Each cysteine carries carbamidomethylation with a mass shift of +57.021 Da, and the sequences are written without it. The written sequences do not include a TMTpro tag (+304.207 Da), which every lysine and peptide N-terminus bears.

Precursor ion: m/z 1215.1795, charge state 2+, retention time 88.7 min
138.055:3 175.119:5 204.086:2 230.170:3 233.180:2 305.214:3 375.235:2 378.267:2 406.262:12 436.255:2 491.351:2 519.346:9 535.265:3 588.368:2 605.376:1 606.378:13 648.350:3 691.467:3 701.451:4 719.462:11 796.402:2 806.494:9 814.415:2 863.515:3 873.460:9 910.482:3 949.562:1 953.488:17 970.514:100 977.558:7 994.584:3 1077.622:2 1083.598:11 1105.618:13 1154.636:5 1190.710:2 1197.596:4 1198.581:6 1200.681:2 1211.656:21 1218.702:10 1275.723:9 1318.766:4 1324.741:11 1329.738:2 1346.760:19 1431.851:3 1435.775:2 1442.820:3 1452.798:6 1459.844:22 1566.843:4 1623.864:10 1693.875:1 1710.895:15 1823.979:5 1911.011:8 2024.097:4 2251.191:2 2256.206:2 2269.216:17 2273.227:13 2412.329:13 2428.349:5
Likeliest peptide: TLSLSGNQLGALPPQLCSLR
Match probability: 99%
Other candidates: -
Formula: C99[13C]7H182N28[15N]2O32S | Share of listed intensity explained: 83% | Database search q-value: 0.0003 | Protein match: Leucine-rich repeat-containing protein 57 (Lrrc57, Q5FVI3) | Order not fixed by the main ion series: P14-Q15, S18-L19
Marked peaks: 175.119 (y1); 305.214 (intact tag); 375.235 (y3); 378.267 (a1); 406.262 (b1); 436.255 (LPPQ internal); 491.351 (a2); 519.346 (b2); 535.265 (y4); 588.368 (b3-H2O); 606.378 (b3); 648.350 (y5); 691.467 (a4); 701.451 (b4-H2O); 719.462 (b4); 806.494 (b5); 863.515 (b6); 873.460 (y7); 949.562 (a7); 953.488 (y8-NH3); 970.514 (y8); 977.558 (b7); 1077.622 (a8); 1083.598 (y9); 1105.618 (b8); 1154.636 (y10); 1190.710 (a9); 1200.681 (b9-H2O); 1211.656 (y11); 1218.702 (b9); 1275.723 (b10); 1318.766 (a11); 1324.741 (y12); 1329.738 (b11-NH3); 1346.760 (b11); 1431.851 (a12); 1435.775 (y13-NH3); 1442.820 (b12-NH3); 1452.798 (y13); 1459.844 (b12); 1566.843 (y14); 1623.864 (y15); 1693.875 (y16-NH3); 1710.895 (y16); 1823.979 (y17); 1911.011 (y18); 2024.097 (y19)

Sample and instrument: Sample species: Rattus norvegicus. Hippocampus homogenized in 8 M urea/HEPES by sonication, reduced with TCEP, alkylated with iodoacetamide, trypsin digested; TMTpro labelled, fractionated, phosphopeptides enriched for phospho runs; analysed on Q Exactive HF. The sample was digested using trypsin. Analysis was carried out on Q Exactive HF.